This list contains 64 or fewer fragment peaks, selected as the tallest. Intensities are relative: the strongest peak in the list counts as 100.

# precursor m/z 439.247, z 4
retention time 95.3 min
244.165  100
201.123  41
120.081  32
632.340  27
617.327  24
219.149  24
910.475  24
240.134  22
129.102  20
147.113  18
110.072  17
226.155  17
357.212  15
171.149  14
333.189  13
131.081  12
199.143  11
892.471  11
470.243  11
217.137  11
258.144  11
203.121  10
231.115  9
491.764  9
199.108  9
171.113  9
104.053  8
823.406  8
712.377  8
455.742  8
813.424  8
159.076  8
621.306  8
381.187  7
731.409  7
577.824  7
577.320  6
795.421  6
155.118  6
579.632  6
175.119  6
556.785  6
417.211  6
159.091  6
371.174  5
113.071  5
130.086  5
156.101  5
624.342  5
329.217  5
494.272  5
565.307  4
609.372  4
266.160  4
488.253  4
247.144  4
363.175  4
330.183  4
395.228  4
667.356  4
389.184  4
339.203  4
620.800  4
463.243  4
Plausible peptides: {"GTVVMIPTFALHKDPK": "near certain, 99%"}
PTMs: none; Elemental formula: C81H132N20O21S; Monoisotopic mass: 1752.9597 Da; Cleavages seen: 8 of 15; Source protein: Cytochrome P450 3A13 (Cyp3a13, Q64464); Protein positions: 391-406; Organism: Mus musculus; Order not fixed by the main ion series: G1-T2, P7-L11, H12-D14
Peak assignments: 104.053 = immonium M, 110.072 = immonium H, 120.081 = immonium F, 129.102 = y1-H2O, 130.086 = y1-NH3, 131.081 = a2, 147.113 = y1, 159.076 = b2, 226.155 = y2-H2O, 240.134 = b3-H2O, 244.165 = y2, 258.144 = b3, 329.217 = a4, 330.183 = int VVM, 339.203 = b4-H2O, 357.212 = b4, 381.187 = int HKD, 417.211 = int PTFA, 470.243 = b5-H2O, 488.253 = b5, 494.272 = int LHKD, 577.320 = y10²⁺, 577.824 = y10²⁺ iso1, 624.342 = y5, 667.356 = int PTFALH, 795.421 = b15-H2O²⁺

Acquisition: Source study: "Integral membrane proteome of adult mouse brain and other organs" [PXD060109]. The sample was sourced from Mus musculus. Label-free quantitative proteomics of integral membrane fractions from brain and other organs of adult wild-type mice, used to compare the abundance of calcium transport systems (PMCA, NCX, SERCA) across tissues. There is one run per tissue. The sample: genotype: wild type; material: intestine; extract: integral membrane fraction (carbonate-extracted); time: adult. The protease here was trypsin.